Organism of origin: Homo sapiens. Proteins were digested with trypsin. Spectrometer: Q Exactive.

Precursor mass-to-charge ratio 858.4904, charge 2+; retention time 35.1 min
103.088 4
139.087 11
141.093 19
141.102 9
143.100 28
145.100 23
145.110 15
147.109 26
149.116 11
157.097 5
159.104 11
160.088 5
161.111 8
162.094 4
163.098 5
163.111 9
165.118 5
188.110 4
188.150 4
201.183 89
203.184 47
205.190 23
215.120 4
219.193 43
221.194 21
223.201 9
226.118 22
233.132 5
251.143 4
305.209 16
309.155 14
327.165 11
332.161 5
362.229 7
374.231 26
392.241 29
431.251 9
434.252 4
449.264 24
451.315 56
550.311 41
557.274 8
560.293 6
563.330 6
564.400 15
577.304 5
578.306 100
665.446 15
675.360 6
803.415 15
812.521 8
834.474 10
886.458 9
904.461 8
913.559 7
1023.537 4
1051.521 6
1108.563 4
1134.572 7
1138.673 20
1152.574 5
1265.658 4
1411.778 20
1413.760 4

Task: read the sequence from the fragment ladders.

The precursor sits at m/z 858.4904 with charge 2+, so the neutral mass is 1714.966 Da.

Here is the y series, read from the C-terminus and starting from water plus a proton (19.018):
y1 451.315: +432.297 = K(+304.21)
y2 564.400: +113.085 = L/I
y3 665.446: +101.046 = T
y4 812.521: +147.075 = F
y5 913.559: +101.038 = T
y7 1138.673: +225.114 = perhaps P + Q (order unknown)
Interval from the last y ion to the full peptide (MH+): 577.30 = perhaps C(+57.02) + L/I, or S + W, after taking off the terminal +304.21 (order unknown)

For the b series, read from the N-terminus and start from a proton (1.007):
b1 392.241: +391.234 = S with the terminal +304.21
b2 449.264: +57.023 = G
b3 578.306: +129.042 = E
b4 675.360: +97.054 = P
b5 803.415: +128.055 = Q
b6 904.461: +101.046 = T
b7 1051.521: +147.060 = F
b8 1152.574: +101.053 = T
b9 1265.658: +113.084 = L/I
From the final b ion to the whole peptide (MH+ minus water): 432.30 = K(+304.21)

For the matched peptide, [+304.2054]-SGEPQTFTLK[+304.2054], the calculated mass is 1714.972 Da. Note that the steps do not separate L from I.

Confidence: 99%
Ions assigned: [(305.209, "whole tag"), (309.155, "internal PQT-H2O"), (327.165, "internal PQT"), (392.241, "b1"), (431.251, "b2-H2O"), (449.264, "b2"), (451.315, "y1"), (550.311, "a3"), (560.293, "b3-H2O"), (564.400, "y2"), (578.306, "b3"), (665.446, "y3"), (675.360, "b4"), (803.415, "b5"), (812.521, "y4"), (886.458, "b6-H2O"), (904.461, "b6"), (913.559, "y5"), (1023.537, "a7"), (1051.521, "b7"), (1134.572, "b8-H2O"), (1138.673, "y7"), (1152.574, "b8"), (1265.658, "b9")]